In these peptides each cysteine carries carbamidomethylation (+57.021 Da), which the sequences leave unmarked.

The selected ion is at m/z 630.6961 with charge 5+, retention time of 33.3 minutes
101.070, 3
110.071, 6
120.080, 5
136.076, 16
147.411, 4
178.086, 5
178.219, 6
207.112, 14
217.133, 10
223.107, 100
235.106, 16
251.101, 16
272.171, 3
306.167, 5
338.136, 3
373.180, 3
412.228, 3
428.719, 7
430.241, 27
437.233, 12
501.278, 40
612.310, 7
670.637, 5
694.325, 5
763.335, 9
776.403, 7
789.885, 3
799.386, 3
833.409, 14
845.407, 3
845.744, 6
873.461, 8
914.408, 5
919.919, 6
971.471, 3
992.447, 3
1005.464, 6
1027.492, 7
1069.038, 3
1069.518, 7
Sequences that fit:
#1 SYSFMPHYPSSSLSSGHVHSTPFQAGTPR (0.90)
Modifications: none | Molecular formula: C140H201N39O43S | Error: -0.6 ppm | Measured neutral mass: 3148.444 Da | Residues the ladder does not order: S1-Y2, F4-M5, P6-Y8, P9-L13, S15-T21, F23-Q24, G26-T27
Ion assignments:
101.070	imm. Q
110.071	imm. H
120.080	imm. F
136.076	imm. Y
207.112	y4-NH3(2+)
223.107	a2
235.106	SF internal
251.101	b2
272.171	y2
306.167	y6-H2O(2+)
338.136	b3
412.228	y4-H2O
428.719	y8-NH3(2+)
430.241	y4
437.233	y8(2+)
501.278	y5
612.310	y6-NH3
776.403	y7
789.885	y15(2+)
833.409	y16(2+)
845.407	y24(3+)
845.744	y24(3+) iso1
873.461	y8
992.447	b28(3+)
1069.038	y21(2+)

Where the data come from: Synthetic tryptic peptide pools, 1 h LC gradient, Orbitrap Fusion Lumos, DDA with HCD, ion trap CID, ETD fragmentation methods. Sample details: run type: standard; material: synthetic tryptic peptide pool. Fragmentation by HCD. The sample consists of synthetic peptides.